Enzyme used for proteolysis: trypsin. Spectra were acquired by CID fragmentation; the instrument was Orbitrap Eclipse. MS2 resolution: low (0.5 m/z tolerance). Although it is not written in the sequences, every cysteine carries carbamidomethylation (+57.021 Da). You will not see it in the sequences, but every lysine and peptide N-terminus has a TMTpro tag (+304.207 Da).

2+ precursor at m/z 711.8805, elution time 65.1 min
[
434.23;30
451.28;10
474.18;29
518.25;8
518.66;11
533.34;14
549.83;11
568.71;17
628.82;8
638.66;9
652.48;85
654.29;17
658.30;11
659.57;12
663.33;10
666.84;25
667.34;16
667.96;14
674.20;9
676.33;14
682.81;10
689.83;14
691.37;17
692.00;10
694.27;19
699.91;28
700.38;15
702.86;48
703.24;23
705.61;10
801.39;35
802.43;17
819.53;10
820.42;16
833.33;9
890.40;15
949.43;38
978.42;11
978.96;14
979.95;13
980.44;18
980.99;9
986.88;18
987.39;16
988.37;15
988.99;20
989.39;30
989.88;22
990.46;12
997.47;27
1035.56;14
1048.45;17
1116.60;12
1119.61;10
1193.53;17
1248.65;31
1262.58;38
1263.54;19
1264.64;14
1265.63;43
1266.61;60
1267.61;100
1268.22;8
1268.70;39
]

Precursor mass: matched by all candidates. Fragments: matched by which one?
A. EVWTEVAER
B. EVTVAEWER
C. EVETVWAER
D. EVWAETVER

A fits best. The matched b and y ions number 10 for A, 7 for B, 7 for C and 6 for D.

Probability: 99%
Marked peaks: 434.23 = b1, 474.18 = y4, 533.34 = b2, 691.37 = a3, 702.86 = parent-H2O++, 820.42 = b4, 890.40 = y7, 949.43 = b5, 989.39 = y8, 1048.45 = b6, 1119.61 = b7, 1248.65 = b8